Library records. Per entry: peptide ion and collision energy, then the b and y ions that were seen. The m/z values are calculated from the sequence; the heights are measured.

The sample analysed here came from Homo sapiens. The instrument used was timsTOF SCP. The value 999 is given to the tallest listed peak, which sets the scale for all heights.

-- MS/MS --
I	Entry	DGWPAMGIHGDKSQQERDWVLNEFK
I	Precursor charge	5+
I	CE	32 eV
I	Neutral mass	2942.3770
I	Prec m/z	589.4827
294.181 = 871 y2 / 359.135 = 662 b3 / 423.224 = 232 y3 / 537.267 = 488 y4
650.351 = 534 y5 / 668.338 = 895 y10 2+ / 839.913 = 523 y13 2+ / 989.984 = 999 y16 2+
1050.526 = 616 y8 / 1058.514 = 523 y17 2+

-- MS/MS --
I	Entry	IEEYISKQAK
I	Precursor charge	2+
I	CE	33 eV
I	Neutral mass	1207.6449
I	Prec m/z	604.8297
243.134 = 999 b2 / 346.208 = 511 y3 / 372.177 = 181 b3 / 474.303 = 362 y4
535.240 = 519 b4 / 561.336 = 645 y5 / 648.324 = 157 b5 / 674.420 = 299 y6
837.483 = 362 y7 / 966.525 = 71 y8 / 1062.547 = 236 b9

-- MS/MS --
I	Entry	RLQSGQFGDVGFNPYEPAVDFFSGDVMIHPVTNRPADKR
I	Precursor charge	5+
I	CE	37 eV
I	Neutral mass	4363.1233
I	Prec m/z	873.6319
303.214 = 827 y2 / 335.685 = 704 b6 2+ / 398.251 = 328 b3 / 409.219 = 369 b7 2+
479.265 = 590 y8 2+ / 485.283 = 287 b4 / 495.244 = 598 b9 2+ / 542.305 = 418 b5
544.778 = 720 b10 2+ / 573.289 = 622 b11 2+ / 577.325 = 549 y10 2+ / 645.855 = 941 y11 2+
646.823 = 516 b12 2+ / 670.363 = 581 b6 / 702.397 = 606 y12 2+ / 703.844 = 737 b13 2+
742.432 = 328 y6 / 752.371 = 975 b14 2+ / 767.917 = 639 y13 2+ / 817.432 = 377 b7
817.451 = 557 y14 2+ / 833.902 = 459 b15 2+ / 856.475 = 328 y7 / 874.453 = 999 b8
874.965 = 893 y15 2+ / 898.424 = 147 b16 2+ / 903.476 = 835 y16 2+ / 946.992 = 459 y17 2+
982.469 = 336 b18 2+ / 989.480 = 770 b9 / 1020.526 = 205 y18 2+ / 1088.548 = 418 b10
1094.060 = 876 y19 2+ / 1145.570 = 500 b11 / 1151.573 = 319 y20 2+ / 1201.108 = 221 y21 2+
1285.153 = 74 y23 2+ / 1308.611 = 74 b24 2+ / 1349.674 = 164 y24 2+ / 1406.681 = 90 b13

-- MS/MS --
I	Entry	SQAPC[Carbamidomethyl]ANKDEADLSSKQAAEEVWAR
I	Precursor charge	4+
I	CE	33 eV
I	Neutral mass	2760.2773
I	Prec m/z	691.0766
216.098 = 722 b2 / 287.135 = 999 b3 / 395.198 = 336 y6 2+ / 432.235 = 756 y3
466.235 = 319 y8 2+ / 530.265 = 529 y9 2+ / 531.304 = 403 y4 / 594.312 = 714 y10 2+
615.255 = 428 b6 / 637.828 = 361 y11 2+ / 660.346 = 705 y5 / 681.344 = 705 y12 2+
737.886 = 663 y13 2+ / 744.325 = 92 b14 2+ / 789.389 = 520 y6 / 795.400 = 856 y14 2+
830.918 = 638 y15 2+ / 860.426 = 227 y7 / 895.439 = 369 y16 2+ / 931.463 = 621 y8
951.437 = 479 b18 2+ / 1059.522 = 495 y9 / 1274.649 = 76 y11

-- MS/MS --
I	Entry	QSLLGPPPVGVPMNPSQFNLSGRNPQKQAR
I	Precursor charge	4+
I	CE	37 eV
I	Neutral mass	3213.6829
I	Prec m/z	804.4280
216.098 = 403 b2 / 329.182 = 680 b3 / 374.215 = 294 y3 / 442.266 = 529 b4
499.286 = 420 y8 2+ / 499.287 = 487 b5 / 571.313 = 571 y10 2+ / 596.340 = 479 b6
630.368 = 311 y5 / 684.876 = 571 y12 2+ / 693.393 = 378 b7 / 727.421 = 185 y6
758.411 = 705 y13 2+ / 790.446 = 495 b8 / 822.440 = 462 y14 2+ / 841.464 = 311 y7
865.956 = 529 y15 2+ / 889.514 = 84 b9 / 914.482 = 495 y16 2+ / 946.536 = 999 b10
971.504 = 336 y17 2+ / 1037.024 = 462 y18 2+ / 1045.604 = 327 b11 / 1085.550 = 865 y19 2+
1187.620 = 84 b23 2+